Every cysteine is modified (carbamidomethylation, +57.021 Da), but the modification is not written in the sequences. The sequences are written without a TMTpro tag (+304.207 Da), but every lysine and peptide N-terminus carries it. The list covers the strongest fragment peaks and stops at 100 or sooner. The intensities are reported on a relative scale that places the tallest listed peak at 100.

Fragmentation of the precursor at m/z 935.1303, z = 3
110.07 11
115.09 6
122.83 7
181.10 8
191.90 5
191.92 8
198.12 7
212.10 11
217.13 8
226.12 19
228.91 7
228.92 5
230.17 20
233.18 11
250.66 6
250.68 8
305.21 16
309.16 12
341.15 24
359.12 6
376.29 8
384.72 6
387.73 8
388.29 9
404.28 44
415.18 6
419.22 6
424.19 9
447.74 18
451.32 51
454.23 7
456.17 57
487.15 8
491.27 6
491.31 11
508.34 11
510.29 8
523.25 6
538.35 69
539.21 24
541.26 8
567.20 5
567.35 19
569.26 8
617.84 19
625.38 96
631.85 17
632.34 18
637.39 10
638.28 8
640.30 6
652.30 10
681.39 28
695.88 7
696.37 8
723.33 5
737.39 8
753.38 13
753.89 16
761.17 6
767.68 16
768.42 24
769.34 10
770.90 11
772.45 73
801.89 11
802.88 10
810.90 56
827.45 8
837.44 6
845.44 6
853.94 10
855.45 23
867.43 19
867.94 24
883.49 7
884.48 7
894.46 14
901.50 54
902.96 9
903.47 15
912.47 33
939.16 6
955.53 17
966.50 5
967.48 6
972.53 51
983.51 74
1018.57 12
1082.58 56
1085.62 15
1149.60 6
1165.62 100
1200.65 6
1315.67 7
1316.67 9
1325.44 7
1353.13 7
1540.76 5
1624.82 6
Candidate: VYNSSGAVT[+79.9663]PQDDLAEFSSK (99%)
PTMs: phosphorylation on T9
Calculated monoisotopic mass: 2802.3610 Da
Error: +2.9 ppm
Bond coverage: 18 of 19
Species: Mus musculus
Measured neutral mass: 2802.369 Da
Peak assignments:
1165.62	b9-H3PO4
625.38	y3
983.51	b7
772.45	y4
538.35	y2
456.17	internal PQDD
1082.58	b8
901.50	y5
451.32	y1
972.53	y6
404.28	b1
912.47	b6
681.39	b3
341.15	internal PQD
768.42	b4
855.45	b5
226.12	internal PQ
567.35	b2
305.21	intact tag
1085.62	y7
770.90	y11²⁺
1316.67	y9 isotope
376.29	a1
569.26	internal PQDDL
198.12	internal PQ-CO
883.49	y5-H2O
1315.67	y9
884.48	y5-NH3
1200.65	y8
359.12	internal QDD
837.44	b5-H2O
415.18	internal DDLA
640.30	internal PQDDLA

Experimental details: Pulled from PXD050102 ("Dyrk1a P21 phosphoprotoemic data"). Source organism: Mus musculus. Conditions of this sample: material: whole brain; time: postnatal day 21; extract: phosphopeptide immunoaffinity enrichment. Proteins were subjected to digestion with trypsin. Acquisition: HCD on Orbitrap Fusion.